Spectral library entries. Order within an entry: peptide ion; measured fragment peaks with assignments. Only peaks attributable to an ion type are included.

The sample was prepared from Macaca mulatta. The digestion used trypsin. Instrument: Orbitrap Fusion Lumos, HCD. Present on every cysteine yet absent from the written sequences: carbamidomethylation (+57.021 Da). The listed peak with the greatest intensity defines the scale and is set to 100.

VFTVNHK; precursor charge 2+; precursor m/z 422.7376
110.071 [50] <imm H>
120.081 [98] <imm F>
129.102 [27] <y1-H2O>
130.086 [10] <y1-NH3>
147.113 [10] <y1>
219.149 [100] <a2>
247.144 [22] <b2>
252.111 [10] <internal NH>
266.162 [16] <y2-H2O>
284.173 [30] <y2>
373.207 [10] <y6^2>
381.189 [10] <y3-NH3>
398.216 [30] <y3>
452.225 [18] <internal TVNH>
497.283 [16] <y4>
580.321 [12] <y5-H2O>
581.304 [21] <y5-NH3>
598.331 [98] <y5>
727.389 [16] <y6-H2O>
745.398 [49] <y6>
Confidence: almost certain

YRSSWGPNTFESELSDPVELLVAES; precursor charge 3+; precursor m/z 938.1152
159.092 [14] <imm W>
217.082 [100] <y2-H2O>
235.093 [15] <y2>
288.120 [38] <y3-H2O>
306.131 [27] <y3>
320.172 [13] <b2>
326.171 [76] <internal PVE>
439.255 [47] <internal PVEL>
441.196 [18] <internal DPVE>
552.342 [34] <internal PVELL>
663.302 [17] <b11^2>
680.318 [37] <b5>
737.342 [33] <b6>
762.834 [15] <b13-NH3^2>
871.395 [20] <b15^2>
928.908 [29] <b16^2>
948.429 [31] <b8>
1049.480 [28] <b9>
1091.492 [55] <b19^2>
1148.036 [24] <b20^2>
1196.547 [28] <b10>
1325.596 [26] <b11>
1541.667 [43] <b13>
1856.802 [43] <b16>
Confidence: almost certain